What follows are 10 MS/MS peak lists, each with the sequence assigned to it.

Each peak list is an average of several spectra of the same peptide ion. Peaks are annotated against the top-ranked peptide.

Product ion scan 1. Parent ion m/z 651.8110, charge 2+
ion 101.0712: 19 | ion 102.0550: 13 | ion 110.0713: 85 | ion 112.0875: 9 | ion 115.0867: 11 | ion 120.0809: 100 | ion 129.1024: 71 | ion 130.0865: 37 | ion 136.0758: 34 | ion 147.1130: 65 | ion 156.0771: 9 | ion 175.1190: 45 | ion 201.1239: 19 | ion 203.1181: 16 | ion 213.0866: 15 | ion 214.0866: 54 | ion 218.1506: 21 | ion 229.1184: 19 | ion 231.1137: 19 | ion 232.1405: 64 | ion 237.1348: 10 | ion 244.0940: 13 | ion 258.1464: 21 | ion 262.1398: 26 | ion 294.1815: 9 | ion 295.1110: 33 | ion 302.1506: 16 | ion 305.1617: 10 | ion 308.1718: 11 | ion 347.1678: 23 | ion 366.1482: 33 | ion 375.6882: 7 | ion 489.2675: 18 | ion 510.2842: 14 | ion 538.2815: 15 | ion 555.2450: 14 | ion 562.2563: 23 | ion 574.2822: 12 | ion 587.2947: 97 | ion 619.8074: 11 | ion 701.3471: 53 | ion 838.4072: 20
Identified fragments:
147.1130 y1
262.1398 y2
489.2675 y4
701.3471 y6
838.4072 y7
295.1110 b2
366.1482 b3
129.1024 y1-H2O
130.0865 y1-NH3
231.1137 b2-CH4SO
302.1506 b3-CH4SO
538.2815 b5-CH4SO
619.8074 parent-CH4SO++
308.1718 int(AVH)
555.2450 int(PDVQD)
101.0712 imm Q
110.0713 imm H
120.0809 imm F
ID: FM[Oxidation]AVHPDVQDK
ID confidence: confident, 99%
Protein's organism: Escherichia coli

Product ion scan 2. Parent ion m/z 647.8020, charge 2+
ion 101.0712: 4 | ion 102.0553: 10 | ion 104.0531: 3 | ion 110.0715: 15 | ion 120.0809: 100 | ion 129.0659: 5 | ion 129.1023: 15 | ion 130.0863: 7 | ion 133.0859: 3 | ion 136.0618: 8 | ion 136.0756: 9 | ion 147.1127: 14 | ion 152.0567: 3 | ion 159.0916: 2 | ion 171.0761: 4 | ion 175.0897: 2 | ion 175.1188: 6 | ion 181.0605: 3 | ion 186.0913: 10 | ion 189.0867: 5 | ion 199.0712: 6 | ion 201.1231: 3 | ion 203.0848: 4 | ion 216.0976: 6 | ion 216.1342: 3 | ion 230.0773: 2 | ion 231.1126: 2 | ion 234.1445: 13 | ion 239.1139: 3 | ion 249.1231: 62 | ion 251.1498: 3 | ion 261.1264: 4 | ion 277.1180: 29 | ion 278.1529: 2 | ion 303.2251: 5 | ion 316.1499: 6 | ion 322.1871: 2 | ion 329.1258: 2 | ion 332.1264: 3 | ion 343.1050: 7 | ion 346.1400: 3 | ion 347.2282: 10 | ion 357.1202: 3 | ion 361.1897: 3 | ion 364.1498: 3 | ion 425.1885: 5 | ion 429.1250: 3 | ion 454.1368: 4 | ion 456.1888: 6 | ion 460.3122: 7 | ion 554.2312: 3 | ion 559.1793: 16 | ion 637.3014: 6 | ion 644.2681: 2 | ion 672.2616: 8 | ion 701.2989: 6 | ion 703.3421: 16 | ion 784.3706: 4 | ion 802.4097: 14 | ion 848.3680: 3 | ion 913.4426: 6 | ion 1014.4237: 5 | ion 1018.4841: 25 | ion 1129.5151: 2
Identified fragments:
147.1127 y1
234.1445 y2
347.2282 y3
460.3122 y4
703.3421 y5
802.4097 y6
1018.4841 y8
277.1180 b2
364.1498 b3
129.1023 y1-H2O
130.0863 y1-NH3
216.1342 y2-H2O
913.4426 y7-H2O
1129.5151 y9-H2O
346.1400 b3-H2O
249.1231 a2
201.1231 int(LS)
316.1499 int(SEV)
329.1258 int(Y[Phospho]I-CO)
343.1050 int(VY[Phospho])
357.1202 int(Y[Phospho]I)
456.1888 int(VY[Phospho]I)
559.1793 int(SEVY[Phospho])
102.0553 imm E
120.0809 imm F
136.0756 imm Y
ID: FESEVY[Phospho]ILSK
ID confidence: confident, 99%

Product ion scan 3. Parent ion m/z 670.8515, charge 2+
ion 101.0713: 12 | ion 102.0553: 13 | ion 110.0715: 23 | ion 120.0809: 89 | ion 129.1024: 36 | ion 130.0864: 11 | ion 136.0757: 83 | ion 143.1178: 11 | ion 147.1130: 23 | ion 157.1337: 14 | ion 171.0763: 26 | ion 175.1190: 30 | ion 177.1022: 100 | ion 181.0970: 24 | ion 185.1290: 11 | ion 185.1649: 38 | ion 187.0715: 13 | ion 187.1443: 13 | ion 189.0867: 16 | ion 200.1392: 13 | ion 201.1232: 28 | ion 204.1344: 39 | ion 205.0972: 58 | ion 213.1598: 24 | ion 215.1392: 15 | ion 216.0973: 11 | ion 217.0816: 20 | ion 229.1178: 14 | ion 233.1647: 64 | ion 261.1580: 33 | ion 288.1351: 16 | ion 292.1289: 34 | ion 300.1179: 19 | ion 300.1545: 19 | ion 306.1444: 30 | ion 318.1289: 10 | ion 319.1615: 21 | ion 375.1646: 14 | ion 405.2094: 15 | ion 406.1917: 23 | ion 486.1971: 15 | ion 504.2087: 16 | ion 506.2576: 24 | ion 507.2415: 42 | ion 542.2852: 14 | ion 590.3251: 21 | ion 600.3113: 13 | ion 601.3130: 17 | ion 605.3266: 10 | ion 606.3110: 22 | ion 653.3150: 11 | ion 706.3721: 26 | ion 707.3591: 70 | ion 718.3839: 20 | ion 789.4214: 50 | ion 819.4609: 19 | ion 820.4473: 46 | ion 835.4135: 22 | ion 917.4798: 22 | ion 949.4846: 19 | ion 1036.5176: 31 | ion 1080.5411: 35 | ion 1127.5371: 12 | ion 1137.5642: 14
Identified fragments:
175.1190 y1
590.3251 y6
718.3839 y7
789.4214 y8
917.4798 y9
1080.5411 y10
261.1580 b2
233.1647 a2
405.2094 int(IYQ)
101.0713 imm Q
120.0809 imm F
136.0757 imm Y
ID: FIYQAQSGLTGR
ID confidence: confident, 99%
Protein's organism: Escherichia coli

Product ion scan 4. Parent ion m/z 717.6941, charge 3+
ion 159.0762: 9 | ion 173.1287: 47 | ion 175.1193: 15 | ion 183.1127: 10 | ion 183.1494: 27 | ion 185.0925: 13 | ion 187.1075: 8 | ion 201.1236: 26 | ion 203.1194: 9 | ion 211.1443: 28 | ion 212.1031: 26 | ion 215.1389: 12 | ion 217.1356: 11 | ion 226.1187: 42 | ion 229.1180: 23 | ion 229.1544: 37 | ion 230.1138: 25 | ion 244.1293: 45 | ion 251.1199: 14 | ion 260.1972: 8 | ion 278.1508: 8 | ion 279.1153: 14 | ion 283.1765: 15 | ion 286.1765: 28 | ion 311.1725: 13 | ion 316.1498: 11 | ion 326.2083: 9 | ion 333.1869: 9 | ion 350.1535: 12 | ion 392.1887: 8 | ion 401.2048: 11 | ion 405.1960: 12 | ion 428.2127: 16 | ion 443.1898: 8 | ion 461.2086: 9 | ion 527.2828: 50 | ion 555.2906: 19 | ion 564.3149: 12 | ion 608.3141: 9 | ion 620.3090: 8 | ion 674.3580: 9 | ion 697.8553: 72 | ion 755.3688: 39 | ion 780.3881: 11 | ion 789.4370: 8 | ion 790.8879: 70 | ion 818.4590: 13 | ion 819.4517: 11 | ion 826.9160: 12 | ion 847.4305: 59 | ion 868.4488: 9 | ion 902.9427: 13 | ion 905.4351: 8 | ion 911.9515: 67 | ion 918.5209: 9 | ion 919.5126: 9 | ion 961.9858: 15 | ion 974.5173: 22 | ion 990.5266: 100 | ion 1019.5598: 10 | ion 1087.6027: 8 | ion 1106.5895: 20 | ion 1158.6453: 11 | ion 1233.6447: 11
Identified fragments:
175.1193 y1
333.1869 y3
555.2906 y10++
697.8553 y13++
755.3688 y14++
790.8879 y15++
847.4305 y16++
911.9515 y17++
230.1138 b3
902.9427 y17-H2O++
212.1031 b3-H2O
311.1725 b4-H2O
401.2048 int(ATVE)
ID: GATVELADGVEGYLRASEASR
ID confidence: confident, 99%
Protein's organism: Escherichia coli

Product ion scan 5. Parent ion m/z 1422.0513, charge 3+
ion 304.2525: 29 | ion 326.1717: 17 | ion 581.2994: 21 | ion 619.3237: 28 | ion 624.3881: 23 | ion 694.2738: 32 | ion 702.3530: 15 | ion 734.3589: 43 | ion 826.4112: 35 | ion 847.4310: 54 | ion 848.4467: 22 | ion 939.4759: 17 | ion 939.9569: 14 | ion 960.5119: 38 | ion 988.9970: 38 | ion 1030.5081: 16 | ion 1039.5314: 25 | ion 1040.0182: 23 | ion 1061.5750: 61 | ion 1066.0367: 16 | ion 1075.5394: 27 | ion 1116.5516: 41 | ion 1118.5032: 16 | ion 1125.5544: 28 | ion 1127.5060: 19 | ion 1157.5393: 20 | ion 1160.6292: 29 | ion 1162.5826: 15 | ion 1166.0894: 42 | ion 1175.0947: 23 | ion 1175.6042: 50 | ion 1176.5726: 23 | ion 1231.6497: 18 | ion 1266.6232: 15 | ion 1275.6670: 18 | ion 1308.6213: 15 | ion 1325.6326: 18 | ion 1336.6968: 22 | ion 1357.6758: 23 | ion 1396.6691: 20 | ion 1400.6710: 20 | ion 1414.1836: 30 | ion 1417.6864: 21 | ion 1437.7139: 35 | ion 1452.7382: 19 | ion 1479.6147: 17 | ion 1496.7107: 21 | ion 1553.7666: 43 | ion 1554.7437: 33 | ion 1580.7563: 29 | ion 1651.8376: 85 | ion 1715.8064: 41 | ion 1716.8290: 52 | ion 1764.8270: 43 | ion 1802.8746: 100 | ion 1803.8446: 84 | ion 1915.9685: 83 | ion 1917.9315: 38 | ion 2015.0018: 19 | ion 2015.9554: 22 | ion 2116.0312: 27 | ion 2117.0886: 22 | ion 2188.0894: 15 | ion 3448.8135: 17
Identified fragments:
619.3237 y5
734.3589 y6
847.4310 y7
960.5119 y8
1061.5750 y9
1160.6292 y10
1437.7139 y12
1715.8064 y14
1802.8746 y15
1915.9685 y16
2015.0018 y17
2116.0312 y18
624.3881 b7
1336.6968 b14
1580.7563 b16
1651.8376 b17
826.4112 b17++
939.4759 b19++
988.9970 b20++
1039.5314 b21++
1125.5544 b23++
1175.0947 b24++
1231.6497 b25++
1414.1836 b28++
1030.5081 b21-H2O++
1066.0367 b22-H2O++
1116.5516 b23-H2O++
1166.0894 b24-H2O++
1266.6232 b26-NH3++
326.1717 int(PEV)
848.4467 y7 isotope
1040.0182 b21++ isotope
1175.6042 b24++ isotope
1716.8290 y14 isotope
ID: GAKPAAKPQETSVADEAPEVTATVISYDNYVTILDEETLK
ID confidence: fairly confident, 90%
Protein's organism: Escherichia coli

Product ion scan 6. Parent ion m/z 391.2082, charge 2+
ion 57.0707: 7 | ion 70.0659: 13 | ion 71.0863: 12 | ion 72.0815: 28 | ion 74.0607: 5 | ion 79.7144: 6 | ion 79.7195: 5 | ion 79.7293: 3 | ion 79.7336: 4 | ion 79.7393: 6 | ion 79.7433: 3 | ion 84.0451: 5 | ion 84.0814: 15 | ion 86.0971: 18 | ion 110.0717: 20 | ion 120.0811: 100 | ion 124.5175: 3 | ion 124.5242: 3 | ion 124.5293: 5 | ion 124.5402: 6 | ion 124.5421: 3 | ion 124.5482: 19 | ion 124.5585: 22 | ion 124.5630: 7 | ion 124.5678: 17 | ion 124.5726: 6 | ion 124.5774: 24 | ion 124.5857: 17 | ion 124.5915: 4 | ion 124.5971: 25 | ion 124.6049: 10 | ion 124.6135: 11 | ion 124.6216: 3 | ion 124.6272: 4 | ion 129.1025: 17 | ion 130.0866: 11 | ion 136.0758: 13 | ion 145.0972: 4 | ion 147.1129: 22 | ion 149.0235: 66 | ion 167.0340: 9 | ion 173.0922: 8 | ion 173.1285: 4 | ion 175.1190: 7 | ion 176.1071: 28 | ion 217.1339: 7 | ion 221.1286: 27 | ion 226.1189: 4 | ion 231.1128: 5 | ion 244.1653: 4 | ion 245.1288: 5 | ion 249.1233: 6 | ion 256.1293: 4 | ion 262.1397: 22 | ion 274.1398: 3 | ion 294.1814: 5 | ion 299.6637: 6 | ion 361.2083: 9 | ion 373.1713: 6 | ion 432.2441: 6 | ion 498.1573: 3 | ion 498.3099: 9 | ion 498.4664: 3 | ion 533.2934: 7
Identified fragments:
147.1129 y1
262.1397 y2
361.2083 y3
432.2441 y4
533.2934 y5
249.1233 b2
129.1025 y1-H2O
130.0866 y1-NH3
231.1128 b2-H2O
221.1286 a2
256.1293 int(TTA-H2O)
274.1398 int(TTA)
72.0815 imm V
74.0607 imm T
84.0814 imm K-NH3
120.0811 imm F
ID: FTTAVDK
ID confidence: confident, 99%
Protein's organism: Escherichia coli

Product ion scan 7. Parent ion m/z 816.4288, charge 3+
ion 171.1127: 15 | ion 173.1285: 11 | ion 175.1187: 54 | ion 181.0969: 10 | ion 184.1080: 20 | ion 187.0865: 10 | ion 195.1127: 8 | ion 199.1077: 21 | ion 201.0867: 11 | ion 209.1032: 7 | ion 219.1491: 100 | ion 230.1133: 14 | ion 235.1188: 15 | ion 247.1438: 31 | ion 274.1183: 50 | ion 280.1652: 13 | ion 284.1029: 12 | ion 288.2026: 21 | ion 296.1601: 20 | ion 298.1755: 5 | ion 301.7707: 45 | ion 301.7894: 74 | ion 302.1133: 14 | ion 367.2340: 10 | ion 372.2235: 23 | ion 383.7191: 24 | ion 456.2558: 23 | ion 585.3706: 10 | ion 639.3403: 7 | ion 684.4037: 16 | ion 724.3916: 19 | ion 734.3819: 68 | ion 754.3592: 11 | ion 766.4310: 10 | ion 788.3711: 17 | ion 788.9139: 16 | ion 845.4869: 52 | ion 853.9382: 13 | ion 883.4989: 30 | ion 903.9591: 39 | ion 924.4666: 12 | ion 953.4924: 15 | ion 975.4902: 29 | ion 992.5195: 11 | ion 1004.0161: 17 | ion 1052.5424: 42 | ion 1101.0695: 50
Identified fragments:
175.1187 y1
456.2558 y4
766.4310 y7
383.7191 y7++
992.5195 y9
639.3403 y11++
724.3916 y13++
788.9139 y14++
903.9591 y16++
953.4924 y17++
1004.0161 y18++
1052.5424 y19++
1101.0695 y20++
734.3819 y20+++
247.1438 b2
975.4902 y9-NH3
219.1491 a2
171.1127 int(GI)
181.0969 int(PT-H2O)
195.1127 int(PP)
199.1077 int(PT)
280.1652 int(PTV-H2O)
296.1601 int(PPT)
298.1755 int(PTV)
ID: FVPPTVTEEGIVWPEGPRPPSR
ID confidence: confident, 99%
Protein's organism: Escherichia coli

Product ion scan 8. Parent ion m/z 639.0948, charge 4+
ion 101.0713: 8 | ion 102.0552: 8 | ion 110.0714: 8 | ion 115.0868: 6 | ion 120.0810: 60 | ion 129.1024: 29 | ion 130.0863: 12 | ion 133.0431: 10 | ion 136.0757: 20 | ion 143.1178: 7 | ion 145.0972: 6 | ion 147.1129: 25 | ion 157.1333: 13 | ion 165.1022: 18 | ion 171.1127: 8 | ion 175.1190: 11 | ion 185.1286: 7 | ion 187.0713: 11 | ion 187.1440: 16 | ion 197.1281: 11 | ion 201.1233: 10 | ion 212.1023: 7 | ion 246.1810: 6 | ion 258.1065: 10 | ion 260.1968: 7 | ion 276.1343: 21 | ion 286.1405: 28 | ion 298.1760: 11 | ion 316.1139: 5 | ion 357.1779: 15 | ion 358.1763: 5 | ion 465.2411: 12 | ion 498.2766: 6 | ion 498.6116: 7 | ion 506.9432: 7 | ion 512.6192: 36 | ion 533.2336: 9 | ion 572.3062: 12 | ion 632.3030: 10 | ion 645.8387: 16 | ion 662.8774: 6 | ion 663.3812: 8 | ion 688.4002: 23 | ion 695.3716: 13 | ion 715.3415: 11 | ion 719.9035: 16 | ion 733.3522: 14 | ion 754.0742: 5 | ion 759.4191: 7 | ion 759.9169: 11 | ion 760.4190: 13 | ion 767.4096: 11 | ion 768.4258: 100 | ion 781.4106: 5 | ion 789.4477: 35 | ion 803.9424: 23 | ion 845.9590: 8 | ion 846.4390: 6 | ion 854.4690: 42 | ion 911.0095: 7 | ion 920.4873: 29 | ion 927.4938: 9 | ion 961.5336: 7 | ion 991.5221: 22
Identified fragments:
147.1129 y1
246.1810 y2
197.1281 y3++
663.3812 y6
662.8774 y12++
719.9035 y13++
768.4258 y14++
512.6192 y14+++
803.9424 y15++
854.4690 y16++
911.0095 y17++
961.5336 y18++
276.1343 b2
533.2336 b4
632.3030 b5
733.3522 b6
846.4390 b7
129.1024 y1-H2O
130.0863 y1-NH3
759.4191 y14-H2O++
845.9590 y16-NH3++
715.3415 b6-H2O
143.1178 int(GL-CO)
171.1127 int(GL)
201.1233 int(VT)
212.1023 int(PN)
258.1065 int(QE)
357.1779 int(QEV)
101.0713 imm Q
102.0552 imm E
110.0714 imm H
120.0810 imm F
358.1763 int(QEV) isotope
759.9169 y14-H2O++ isotope
760.4190 y14-H2O++ 2nd isotope
ID: FQQEVTITAPNGLHTRPAAQFVK
ID confidence: confident, 99%
Protein's organism: Escherichia coli

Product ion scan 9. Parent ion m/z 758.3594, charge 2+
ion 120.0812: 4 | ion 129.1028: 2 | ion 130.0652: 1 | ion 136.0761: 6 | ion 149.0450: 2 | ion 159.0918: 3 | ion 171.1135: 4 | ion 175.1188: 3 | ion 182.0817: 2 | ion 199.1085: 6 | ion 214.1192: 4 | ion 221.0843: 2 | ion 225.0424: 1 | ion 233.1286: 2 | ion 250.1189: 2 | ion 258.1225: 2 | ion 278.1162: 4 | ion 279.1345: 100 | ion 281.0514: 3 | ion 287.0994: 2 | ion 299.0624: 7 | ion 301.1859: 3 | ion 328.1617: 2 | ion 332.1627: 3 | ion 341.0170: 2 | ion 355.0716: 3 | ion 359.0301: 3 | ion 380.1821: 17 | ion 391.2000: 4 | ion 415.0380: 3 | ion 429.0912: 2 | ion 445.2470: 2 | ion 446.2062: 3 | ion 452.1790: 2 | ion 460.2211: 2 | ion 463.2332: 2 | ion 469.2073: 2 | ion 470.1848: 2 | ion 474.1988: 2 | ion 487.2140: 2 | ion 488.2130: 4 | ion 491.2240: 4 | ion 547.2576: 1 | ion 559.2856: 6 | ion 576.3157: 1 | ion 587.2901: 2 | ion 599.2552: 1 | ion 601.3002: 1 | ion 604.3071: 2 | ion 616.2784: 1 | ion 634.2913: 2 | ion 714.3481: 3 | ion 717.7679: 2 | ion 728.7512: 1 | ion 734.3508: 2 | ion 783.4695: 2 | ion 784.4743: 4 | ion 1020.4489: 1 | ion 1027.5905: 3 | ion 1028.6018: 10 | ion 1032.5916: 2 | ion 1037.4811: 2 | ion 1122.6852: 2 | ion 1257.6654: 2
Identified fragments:
182.0817 y1
279.1345 y2
380.1821 y3
214.1192 b3
328.1617 b4
491.2240 b5
604.3071 b6
474.1988 b5-NH3
734.3508 b7-NH3
1020.4489 b10-NH3
463.2332 a5
576.3157 a6
171.1135 int(TP-CO)
199.1085 int(TP)
250.1189 int(NY-CO)
278.1162 int(NY)
287.0994 int(DNG)
391.2000 int(NYL)
120.0812 imm F
136.0761 imm Y
ID: GGVNYLFDNGVTPY
ID confidence: confident, 99%
Protein's organism: Escherichia coli

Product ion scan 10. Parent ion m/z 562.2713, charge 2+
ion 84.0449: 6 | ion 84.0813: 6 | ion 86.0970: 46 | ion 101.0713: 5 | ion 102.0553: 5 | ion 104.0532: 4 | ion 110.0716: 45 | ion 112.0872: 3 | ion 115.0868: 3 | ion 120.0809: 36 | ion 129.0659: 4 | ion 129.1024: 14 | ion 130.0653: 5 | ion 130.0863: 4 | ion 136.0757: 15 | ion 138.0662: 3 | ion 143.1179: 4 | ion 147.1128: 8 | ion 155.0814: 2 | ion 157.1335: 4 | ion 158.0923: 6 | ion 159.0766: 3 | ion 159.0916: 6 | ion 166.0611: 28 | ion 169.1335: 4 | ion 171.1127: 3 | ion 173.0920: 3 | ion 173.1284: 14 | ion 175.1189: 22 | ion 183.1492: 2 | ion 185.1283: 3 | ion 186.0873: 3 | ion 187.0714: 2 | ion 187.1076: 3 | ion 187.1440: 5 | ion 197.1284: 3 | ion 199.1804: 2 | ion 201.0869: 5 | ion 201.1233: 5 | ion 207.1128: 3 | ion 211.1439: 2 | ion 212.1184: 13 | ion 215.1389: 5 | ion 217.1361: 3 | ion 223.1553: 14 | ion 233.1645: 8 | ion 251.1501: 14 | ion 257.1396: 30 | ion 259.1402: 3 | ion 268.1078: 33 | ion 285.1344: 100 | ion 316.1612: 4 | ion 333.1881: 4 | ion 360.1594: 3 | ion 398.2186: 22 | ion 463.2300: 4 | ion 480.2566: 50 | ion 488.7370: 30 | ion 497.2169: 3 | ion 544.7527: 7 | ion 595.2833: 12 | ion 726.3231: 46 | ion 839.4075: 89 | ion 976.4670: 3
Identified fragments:
175.1189 y1
333.1881 y3
480.2566 y4
595.2833 y5
726.3231 y6
839.4075 y7
976.4670 y8
488.7370 y8++
285.1344 b2
398.2186 b3
158.0923 y1-NH3
259.1402 y2-NH3
316.1612 y3-NH3
463.2300 y4-NH3
257.1396 a2
159.0766 int(GT)
223.1553 int(HL-CO)
251.1501 int(HL)
360.1594 int(LMD)
497.2169 int(HLMD)
86.0970 imm L/I
104.0532 imm M
110.0716 imm H
112.0872 imm R-NH3
120.0809 imm F
ID: FHLMDFGTR
ID confidence: confident, 99%
Protein's organism: Escherichia coli

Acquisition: Organism(s): Escherichia coli. Fragmentation type: HCD.